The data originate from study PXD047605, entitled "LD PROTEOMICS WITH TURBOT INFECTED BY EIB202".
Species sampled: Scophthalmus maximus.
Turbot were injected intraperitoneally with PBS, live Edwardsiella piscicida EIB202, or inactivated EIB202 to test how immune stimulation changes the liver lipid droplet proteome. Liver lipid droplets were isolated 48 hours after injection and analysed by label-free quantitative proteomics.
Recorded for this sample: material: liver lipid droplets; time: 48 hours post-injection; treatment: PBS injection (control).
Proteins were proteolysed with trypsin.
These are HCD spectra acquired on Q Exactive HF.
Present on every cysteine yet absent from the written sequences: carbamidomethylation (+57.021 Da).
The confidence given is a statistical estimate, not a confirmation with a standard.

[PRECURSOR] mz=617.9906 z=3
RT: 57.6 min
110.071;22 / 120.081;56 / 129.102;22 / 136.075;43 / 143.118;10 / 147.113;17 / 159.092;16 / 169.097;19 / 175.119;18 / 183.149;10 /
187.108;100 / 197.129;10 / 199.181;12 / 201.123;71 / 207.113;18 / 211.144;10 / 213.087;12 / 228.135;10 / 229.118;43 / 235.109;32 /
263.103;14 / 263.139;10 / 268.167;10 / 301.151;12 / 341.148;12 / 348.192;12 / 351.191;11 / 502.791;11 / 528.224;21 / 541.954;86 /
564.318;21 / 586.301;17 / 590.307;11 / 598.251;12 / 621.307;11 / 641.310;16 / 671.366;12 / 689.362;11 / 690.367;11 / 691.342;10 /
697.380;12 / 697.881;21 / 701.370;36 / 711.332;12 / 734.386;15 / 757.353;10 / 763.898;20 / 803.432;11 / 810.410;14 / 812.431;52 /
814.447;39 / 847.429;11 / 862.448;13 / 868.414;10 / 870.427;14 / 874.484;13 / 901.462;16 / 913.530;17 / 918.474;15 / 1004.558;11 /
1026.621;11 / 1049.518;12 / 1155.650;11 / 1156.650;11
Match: VEPDQQEIVIHFLER
Certainty: almost certain
Could also be: none
Modifications: none | Mass error: -1.5 ppm | Intensity explained: 47% | Precursor neutral mass: 1850.950 Da | Order taken from the database: V1-E2, D4-Q6, F12-E14
Annotated peaks: 110.07 immonium H, 120.08 immonium F, 175.12 y_1, 201.12 a_2, 229.12 b_2, 341.15 int(PDQ), 351.19 y_5^2, 541.95 y_13^3, 564.32 y_4, 598.25 int(PDQQE), 697.38 y_11-H2O^2, 697.88 y_11-NH3^2, 701.37 y_5, 711.33 int(PDQQEI), 763.90 y_12^2, 803.43 y_13-H2O^2, 812.43 y_13^2, 814.45 y_6, 913.53 y_7, 1026.62 y_8, 1155.65 y_9, 1156.65 y_9+i